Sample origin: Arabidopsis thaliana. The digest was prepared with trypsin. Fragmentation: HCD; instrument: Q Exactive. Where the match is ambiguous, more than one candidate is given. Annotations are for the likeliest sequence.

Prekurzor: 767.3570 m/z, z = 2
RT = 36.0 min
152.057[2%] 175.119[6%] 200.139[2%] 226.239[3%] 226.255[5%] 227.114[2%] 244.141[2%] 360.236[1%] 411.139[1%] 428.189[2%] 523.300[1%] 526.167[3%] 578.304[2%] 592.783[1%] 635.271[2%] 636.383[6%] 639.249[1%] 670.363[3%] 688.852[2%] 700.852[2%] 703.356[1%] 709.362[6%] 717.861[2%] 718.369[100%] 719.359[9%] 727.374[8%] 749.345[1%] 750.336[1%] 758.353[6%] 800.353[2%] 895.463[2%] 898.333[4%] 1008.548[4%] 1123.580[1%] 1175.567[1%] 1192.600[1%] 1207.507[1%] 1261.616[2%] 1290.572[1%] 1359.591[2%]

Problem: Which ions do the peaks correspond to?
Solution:
  175.119 y1
  227.114 b2-NH3
  244.141 b2
  360.236 y3
  411.139 b3
  428.189 b4-H3PO4
  523.300 y4
  526.167 b4
  636.383 y5
  639.249 b5
  718.369 prec-H3PO4²⁺
  758.353 prec-H2O²⁺
  800.353 b8-H3PO4
  895.463 y8
  898.333 b8
  1008.548 y9
  1123.580 y10
  1192.600 y11-H3PO4
  1261.616 b12-H3PO4
  1290.572 y11
  1359.591 b12

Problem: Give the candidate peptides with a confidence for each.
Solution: SRS(+79.97)DLGSDLYGKR
Probability: 99%

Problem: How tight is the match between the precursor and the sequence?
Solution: The m/z should be 767.3565 in theory, so the error is +0.7 ppm.

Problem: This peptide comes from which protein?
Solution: Protein FREE1 (FREE1, Q9ASS2), residues 216 to 228; it is shared, with other genes numbering 3.

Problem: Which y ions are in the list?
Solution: y1, y3, y4, y5, y8, y9, y10 and y11.

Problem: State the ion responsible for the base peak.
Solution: Identity of m/z 718.369: prec-H3PO4²⁺ - the whole peptide after loss of phosphoric acid.